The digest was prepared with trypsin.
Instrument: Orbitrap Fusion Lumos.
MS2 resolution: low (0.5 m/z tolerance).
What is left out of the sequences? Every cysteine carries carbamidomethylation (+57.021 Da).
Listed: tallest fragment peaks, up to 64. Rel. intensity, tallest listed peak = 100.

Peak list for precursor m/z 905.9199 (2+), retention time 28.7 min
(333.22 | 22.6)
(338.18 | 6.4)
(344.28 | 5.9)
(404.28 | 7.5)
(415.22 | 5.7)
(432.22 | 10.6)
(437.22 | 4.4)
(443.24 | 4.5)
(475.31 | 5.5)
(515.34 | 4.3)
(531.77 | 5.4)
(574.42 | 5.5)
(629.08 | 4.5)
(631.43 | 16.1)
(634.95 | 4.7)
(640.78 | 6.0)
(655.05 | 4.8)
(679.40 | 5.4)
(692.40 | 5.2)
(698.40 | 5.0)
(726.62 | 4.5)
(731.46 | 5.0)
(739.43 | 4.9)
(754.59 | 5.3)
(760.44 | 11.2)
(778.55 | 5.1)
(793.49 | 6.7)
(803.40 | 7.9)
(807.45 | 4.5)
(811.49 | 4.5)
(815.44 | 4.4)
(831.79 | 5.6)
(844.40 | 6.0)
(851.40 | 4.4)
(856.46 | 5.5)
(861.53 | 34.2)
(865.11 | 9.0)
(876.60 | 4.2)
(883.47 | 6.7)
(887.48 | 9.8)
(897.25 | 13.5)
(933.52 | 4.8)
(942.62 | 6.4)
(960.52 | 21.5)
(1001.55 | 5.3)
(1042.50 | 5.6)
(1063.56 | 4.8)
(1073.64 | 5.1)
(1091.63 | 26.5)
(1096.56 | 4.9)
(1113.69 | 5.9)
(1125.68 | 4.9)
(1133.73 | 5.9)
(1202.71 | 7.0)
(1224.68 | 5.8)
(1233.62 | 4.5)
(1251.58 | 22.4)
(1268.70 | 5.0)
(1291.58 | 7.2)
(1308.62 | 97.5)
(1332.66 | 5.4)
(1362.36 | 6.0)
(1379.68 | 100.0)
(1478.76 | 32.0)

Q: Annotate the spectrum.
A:
338.18 → y2 +YR
437.22 → y3 +V
574.42 → y4 +H
631.43 → y5 +G
760.44 → y6 +E
861.53 → y7 +T
960.52 → y8 +V
1091.63 → y9 +M
1251.58 → y10 +C
1308.62 → y11 +G
655.05 → y11^2
1379.68 → y12 +A
1478.76 → y13 +V
333.22 → b3 +FGQ
432.22 → b4 +V
851.40 → b8
844.40 → y7-NH3
942.62 → y8-H2O
1073.64 → y9-H2O
1233.62 → y10-H2O
1291.58 → y11-NH3
415.22 → b4-NH3
933.52 → b9-NH3
404.28 → a4
475.31 → a5
692.40 → a7
897.25 → p-H2O^2

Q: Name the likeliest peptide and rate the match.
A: FGQVAGCMVTEGHVYR, very high, 99%